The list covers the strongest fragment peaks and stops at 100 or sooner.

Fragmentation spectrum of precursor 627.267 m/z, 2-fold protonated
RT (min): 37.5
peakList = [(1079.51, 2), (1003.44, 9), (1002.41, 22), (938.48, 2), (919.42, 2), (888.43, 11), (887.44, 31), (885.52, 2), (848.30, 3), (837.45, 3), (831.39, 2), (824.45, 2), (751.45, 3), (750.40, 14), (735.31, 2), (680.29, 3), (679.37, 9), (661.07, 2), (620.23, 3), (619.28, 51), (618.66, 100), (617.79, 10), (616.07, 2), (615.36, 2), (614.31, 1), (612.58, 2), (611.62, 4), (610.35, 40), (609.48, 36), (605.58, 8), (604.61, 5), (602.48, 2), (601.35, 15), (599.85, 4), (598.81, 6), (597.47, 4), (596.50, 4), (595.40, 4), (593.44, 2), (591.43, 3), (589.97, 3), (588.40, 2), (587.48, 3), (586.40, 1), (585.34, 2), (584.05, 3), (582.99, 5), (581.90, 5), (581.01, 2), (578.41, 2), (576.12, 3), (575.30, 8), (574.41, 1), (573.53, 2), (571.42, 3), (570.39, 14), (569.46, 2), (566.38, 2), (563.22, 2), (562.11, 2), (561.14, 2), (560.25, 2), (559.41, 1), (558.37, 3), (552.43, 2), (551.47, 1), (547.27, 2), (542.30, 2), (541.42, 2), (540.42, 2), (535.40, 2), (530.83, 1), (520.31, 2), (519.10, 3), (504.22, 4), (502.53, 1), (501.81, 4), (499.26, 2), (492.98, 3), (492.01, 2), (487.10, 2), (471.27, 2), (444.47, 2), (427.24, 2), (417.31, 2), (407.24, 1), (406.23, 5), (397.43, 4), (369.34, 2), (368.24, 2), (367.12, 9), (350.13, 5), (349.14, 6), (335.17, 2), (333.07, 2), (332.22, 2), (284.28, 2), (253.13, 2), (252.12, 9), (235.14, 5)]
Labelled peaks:
* 618.66 = parent-H2O^2+
* 887.44 = y7
* 1002.41 = y8
* 750.40 = y6
* 570.39 = y9^2+
* 888.43 = y7 iso1
* 252.12 = b2
* 679.37 = y5
* 1003.44 = y8 iso1
* 367.12 = b3
* 575.30 = b5
* 349.14 = b3-H2O
* 406.23 = y3
* 235.14 = b2-NH3
* 504.22 = b4
* 751.45 = y6 iso1
* 576.12 = b5 iso1
* 680.29 = y5 iso1
* 848.30 = b7
* 368.24 = b3 iso1
* 335.17 = y2
* 919.42 = b8
* 735.31 = b6
* 407.24 = y3 iso1
Peptide: NHDHAC(+57.02)IAC(+57.02)R (prob. 0.99)
Elemental formula: C48H76N20O16S2
Calculated mass: 1252.5190 Da
Cleavages seen: 8 of 9
Residues whose order the peaks leave open: C9-R10

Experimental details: Recorded for this sample: run type: standard; material: synthetic tryptic peptide pool. Mass spectrometer: Orbitrap Fusion ETD. Fragmentation method: CID. Low-resolution MS/MS; allow 0.5 m/z on fragment masses. Material: synthetic peptides.